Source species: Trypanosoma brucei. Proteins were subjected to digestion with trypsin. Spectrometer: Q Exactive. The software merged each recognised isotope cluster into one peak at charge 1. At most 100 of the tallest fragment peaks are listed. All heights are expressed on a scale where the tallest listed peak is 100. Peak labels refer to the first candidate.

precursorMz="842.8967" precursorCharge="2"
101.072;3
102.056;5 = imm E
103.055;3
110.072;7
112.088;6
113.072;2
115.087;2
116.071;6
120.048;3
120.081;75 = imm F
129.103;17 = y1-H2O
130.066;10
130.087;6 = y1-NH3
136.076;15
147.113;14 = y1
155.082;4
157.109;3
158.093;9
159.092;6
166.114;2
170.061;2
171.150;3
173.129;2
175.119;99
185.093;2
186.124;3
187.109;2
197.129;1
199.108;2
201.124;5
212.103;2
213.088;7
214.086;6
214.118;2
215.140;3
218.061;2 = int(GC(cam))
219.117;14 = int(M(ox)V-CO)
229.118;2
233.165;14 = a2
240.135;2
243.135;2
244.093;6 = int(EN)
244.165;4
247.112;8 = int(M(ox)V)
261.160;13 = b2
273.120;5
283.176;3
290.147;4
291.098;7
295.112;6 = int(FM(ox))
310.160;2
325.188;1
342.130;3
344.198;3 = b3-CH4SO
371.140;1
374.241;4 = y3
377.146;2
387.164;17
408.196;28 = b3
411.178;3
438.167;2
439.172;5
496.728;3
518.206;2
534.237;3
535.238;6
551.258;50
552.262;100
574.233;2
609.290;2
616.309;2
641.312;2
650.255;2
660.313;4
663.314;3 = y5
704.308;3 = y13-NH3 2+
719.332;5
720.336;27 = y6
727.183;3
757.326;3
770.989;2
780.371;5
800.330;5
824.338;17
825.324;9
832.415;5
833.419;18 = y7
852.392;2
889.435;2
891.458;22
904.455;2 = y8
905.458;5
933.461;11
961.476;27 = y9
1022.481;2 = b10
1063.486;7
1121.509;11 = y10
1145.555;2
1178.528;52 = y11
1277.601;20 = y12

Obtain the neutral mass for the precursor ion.
By the relation M = (m/z − 1.00728) × 2, M is 1683.779 Da.

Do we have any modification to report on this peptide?
Yes. Modification list: oxidation on M3, carbamidomethylation on C6 and carbamidomethylation on C11.

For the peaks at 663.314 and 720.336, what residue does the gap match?
Observed 57.022, residue mass 57.021, matched to glycine (G).

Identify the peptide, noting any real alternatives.
1. LFM(ox)VGC(cam)GALGC(cam)ENIK - firm

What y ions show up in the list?
y1, y3, y5, y6, y7, y8, y9, y10, y11 and y12.

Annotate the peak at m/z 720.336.
Peak m/z 720.336 -> y6: the last 6 residues (GCENIK), charge 1+.

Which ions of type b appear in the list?
b2, b3 and b10.